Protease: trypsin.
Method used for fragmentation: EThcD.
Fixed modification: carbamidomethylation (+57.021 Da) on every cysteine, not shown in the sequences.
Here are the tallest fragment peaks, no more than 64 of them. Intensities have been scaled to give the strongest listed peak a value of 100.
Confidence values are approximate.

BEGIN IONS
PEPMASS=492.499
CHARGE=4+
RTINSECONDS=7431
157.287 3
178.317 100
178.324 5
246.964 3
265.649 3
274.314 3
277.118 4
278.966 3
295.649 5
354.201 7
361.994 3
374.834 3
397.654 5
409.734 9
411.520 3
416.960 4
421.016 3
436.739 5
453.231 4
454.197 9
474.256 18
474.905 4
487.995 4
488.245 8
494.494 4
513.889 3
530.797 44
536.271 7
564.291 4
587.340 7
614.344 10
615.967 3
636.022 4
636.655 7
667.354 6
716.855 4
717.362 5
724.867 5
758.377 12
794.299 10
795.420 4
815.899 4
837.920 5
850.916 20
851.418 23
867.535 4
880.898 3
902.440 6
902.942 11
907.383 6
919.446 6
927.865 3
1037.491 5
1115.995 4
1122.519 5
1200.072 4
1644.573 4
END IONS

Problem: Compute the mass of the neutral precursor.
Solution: The m/z less the proton mass (1.00728), all multiplied by 4, is 1965.967 Da.

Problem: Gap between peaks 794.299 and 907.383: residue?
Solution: The gap equals 113.084 and corresponds to leucine or isoleucine (L/I), which has a residue mass of 113.084.

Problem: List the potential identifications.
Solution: FELEDCLIEVLHNAHK (0.99)

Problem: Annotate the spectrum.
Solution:
277.118 → b2+
295.649 → z5++
354.201 → y9+++
409.734 → y7++
453.231 → z4+
474.256 → y8++
487.995 → parent-H2O++++
488.245 → parent-NH3++++
530.797 → y9++
536.271 → c4+
564.291 → y14+++
587.340 → y10++
667.354 → y11++
716.855 → z12++
717.362 → z12++ isotope
724.867 → y12++
758.377 → c12++
794.299 → b6+
837.920 → z14++
850.916 → c14++
851.418 → c14++ isotope
902.440 → z15++
902.942 → z15++ isotope
907.383 → b7+
919.446 → c15++
1037.491 → c8+